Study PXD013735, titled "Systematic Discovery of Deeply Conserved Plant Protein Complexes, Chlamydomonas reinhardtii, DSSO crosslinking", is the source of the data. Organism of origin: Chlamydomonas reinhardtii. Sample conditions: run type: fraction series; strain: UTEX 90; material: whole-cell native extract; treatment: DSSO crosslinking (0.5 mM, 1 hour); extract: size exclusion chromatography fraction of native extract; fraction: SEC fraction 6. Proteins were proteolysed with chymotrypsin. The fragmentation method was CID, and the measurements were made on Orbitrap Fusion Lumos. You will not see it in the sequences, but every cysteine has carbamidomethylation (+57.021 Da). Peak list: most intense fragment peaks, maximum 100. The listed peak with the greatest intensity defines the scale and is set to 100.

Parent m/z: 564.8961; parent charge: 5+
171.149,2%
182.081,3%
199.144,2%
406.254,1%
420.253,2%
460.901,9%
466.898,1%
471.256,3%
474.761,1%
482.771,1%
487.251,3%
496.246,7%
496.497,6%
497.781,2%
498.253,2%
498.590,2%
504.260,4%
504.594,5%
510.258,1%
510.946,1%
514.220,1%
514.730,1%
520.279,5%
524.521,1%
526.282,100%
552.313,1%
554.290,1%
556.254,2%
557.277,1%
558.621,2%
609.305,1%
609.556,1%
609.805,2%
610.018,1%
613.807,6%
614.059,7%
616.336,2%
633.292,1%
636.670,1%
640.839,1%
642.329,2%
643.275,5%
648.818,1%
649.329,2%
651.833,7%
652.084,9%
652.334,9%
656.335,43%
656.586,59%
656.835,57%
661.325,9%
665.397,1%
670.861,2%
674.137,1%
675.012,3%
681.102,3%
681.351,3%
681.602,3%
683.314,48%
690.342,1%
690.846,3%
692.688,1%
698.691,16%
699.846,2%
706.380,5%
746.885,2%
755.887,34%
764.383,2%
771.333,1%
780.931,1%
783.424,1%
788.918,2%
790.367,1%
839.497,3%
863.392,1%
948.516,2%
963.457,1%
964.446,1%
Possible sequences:
1. VVGLGDKVAPTDIEEGM(ox)RVGVDRTKY, probability 60%
Neutral mass: 2819.444 Da
Annotated peaks:
  171.149 a2
  182.081 y1
  199.144 b2
  420.253 b9++
  661.325 y17+++
  839.497 b9